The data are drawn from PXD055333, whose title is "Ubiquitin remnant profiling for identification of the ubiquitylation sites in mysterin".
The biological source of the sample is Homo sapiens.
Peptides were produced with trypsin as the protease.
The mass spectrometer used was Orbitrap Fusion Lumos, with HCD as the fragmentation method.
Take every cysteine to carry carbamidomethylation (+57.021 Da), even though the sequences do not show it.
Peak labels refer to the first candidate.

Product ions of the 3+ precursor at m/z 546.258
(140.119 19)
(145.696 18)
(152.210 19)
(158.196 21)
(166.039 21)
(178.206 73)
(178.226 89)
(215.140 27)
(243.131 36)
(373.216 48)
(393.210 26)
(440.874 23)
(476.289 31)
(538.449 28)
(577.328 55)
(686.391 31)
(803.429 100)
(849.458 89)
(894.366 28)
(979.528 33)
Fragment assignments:
y(4)	476.29
y(5)	577.33
y(7)	803.43
b(4)^2	243.13
y(7)-18^2	393.21
Rank 1: GK[+114.0429]NASDM[+15.9949]PETITSR
Match probability: 90%
Competing matches: nothing close
Formula: C64H109N21O27S; Monoisotopic mass: 1635.7522 Da; Intensity explained: 30%; Cleavages seen: 4 of 13; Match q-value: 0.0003; From protein: Signal peptide peptidase (HM13, Q8TCT9); Organism: Homo sapiens